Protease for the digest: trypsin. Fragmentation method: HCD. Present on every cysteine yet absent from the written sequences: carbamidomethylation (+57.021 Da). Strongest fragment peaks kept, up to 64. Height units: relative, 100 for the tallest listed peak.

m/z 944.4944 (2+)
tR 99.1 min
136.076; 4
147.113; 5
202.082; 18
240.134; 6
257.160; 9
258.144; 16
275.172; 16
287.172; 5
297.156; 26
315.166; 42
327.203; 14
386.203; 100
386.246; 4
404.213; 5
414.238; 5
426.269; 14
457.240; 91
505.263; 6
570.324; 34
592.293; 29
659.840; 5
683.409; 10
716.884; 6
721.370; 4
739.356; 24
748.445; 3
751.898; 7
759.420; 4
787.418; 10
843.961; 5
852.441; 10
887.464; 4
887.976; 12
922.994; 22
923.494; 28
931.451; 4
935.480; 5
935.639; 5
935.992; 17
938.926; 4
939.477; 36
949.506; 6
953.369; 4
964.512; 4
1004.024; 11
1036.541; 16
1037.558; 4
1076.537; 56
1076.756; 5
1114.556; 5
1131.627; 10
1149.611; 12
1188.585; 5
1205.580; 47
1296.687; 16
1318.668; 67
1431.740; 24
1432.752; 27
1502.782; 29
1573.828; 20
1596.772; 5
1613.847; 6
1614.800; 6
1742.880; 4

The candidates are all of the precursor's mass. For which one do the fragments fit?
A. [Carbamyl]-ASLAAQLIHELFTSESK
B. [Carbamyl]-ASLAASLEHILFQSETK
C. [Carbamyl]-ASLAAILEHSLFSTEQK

Candidate C. Number of matched b and y ions: 12 for A, 18 for B and 29 for C.

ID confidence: almost certain, 99%
Fragment ions:
mz,ion
147.113,y1
275.172,y2
404.213,y3
505.263,y4
592.293,y5
739.356,y6
852.441,y7
939.477,y8
1076.537,y9
1205.580,y10
1318.668,y11
659.840,y11^2
1431.740,y12
1502.782,y13
751.898,y13^2
1573.828,y14
787.418,y14^2
843.961,y15^2
887.464,y16^2
202.082,b2
315.166,b3
386.203,b4
457.240,b5
570.324,b6
683.409,b7
949.506,b9
1036.541,b10
1149.611,b11
1296.687,b12
257.160,y2-H2O
258.144,y2-NH3
297.156,b3-H2O
1131.627,b11-H2O
287.172,a3
935.480,p-H2O^2
935.992,p-NH3^2
1432.752,y12 13C